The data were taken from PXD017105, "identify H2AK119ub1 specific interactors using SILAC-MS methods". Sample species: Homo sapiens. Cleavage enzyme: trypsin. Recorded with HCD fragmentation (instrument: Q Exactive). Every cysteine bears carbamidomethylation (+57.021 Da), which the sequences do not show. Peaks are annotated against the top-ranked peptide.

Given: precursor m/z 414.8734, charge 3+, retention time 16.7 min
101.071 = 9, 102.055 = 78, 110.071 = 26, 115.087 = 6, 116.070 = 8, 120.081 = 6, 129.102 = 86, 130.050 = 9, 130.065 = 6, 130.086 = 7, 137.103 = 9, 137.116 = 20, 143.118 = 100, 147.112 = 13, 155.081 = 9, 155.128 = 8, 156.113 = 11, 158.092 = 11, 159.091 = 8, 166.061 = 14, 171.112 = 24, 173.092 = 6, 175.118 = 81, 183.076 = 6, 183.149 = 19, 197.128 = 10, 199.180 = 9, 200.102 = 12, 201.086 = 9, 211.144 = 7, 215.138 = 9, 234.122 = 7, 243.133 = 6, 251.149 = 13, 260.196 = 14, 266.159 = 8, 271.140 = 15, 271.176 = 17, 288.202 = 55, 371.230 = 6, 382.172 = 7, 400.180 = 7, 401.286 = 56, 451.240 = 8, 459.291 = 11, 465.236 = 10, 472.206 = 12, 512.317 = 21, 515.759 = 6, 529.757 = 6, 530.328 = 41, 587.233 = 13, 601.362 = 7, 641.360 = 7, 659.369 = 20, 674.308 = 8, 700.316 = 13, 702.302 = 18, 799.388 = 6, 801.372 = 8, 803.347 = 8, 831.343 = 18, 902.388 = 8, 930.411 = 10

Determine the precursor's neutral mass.
1241.598 Da, obtained as 3 × (m/z − 1.00728).

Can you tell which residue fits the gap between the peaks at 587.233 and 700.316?
Gap 113.083: leucine or isoleucine (L/I), residue mass 113.084.

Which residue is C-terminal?
R (arginine).

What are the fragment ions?
ion	m/z
y1	175.118
y3	472.206
y4	587.233
y5	700.316
y6	799.388
y1-NH3	158.092
immonium E	102.055
immonium H	110.071
immonium W	159.091

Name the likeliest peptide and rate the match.
1. KEWVLDCHR, probability 0.99